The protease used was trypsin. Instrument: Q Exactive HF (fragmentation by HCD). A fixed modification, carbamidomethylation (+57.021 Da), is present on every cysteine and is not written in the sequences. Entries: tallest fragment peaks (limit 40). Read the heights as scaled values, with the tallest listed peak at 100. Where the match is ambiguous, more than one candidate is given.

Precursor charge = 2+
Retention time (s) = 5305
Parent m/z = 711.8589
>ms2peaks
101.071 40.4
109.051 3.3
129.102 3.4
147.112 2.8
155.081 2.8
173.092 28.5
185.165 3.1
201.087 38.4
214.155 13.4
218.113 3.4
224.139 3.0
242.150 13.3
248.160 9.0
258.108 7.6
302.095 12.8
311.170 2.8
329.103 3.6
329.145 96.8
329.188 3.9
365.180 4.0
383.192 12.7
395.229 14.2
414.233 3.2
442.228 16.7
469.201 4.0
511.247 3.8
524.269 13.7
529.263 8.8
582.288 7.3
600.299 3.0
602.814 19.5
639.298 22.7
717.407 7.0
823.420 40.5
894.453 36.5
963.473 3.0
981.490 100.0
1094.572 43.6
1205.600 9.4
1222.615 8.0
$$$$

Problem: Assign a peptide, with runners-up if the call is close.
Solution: AEQLSALADEFTK (very strong)

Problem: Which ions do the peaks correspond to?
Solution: 147.11 y1 | 248.16 y2 | 395.23 y3 | 524.27 y4 | 639.30 y5 | 823.42 y7 | 894.45 y8 | 981.49 y9 | 1094.57 y10 | 1222.62 y11 | 201.09 b2 | 329.15 b3 | 442.23 b4 | 529.26 b5 | 600.30 b6 | 129.10 y1-H2O | 963.47 y9-H2O | 1205.60 y11-NH3 | 602.81 y11-H2O++ | 511.25 b5-H2O | 582.29 b6-H2O | 173.09 a2 | 414.23 a4 | 214.16 internal QL-CO | 242.15 internal QL | 258.11 internal EQ | 101.07 imm. Q

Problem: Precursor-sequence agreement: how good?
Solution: Theory gives m/z 711.8592; the error is then -0.4 ppm.

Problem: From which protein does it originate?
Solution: Succinate-semialdehyde dehydrogenase (BSQ49_09755, A0A3Q8CAE4, Liquorilactobacillus hordei), residues 48 to 60.